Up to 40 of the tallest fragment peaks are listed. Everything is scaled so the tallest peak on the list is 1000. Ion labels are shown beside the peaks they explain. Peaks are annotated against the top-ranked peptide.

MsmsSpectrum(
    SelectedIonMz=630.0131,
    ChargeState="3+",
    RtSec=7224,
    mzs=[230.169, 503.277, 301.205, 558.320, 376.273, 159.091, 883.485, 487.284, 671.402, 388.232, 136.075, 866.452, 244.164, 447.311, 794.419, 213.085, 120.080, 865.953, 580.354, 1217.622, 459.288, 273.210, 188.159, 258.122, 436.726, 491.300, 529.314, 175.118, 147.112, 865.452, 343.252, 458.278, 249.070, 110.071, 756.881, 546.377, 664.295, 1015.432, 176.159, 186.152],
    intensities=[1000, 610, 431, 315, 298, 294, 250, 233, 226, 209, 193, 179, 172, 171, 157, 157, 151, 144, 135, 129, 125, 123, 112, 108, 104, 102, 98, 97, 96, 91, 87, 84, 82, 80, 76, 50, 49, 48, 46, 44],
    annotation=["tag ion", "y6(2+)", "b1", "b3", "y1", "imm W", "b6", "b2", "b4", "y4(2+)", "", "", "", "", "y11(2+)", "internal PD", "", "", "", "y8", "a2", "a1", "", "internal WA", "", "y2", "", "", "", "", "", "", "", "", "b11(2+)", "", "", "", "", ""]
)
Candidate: (tmt)-AWAIPDTEQRDK(tmt) (firm)
Theoretical neutral mass: 1887.0256 Da
Precursor error: -4.3 ppm
Taxon: Rattus norvegicus
Residues the ladder does not order: P5-D6, T7-E8, Q9-R10

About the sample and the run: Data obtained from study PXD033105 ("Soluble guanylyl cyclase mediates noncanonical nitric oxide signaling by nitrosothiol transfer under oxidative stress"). The study covers Mus musculus and Rattus norvegicus. For digestion, trypsin was used. The instrument was Q Exactive HF.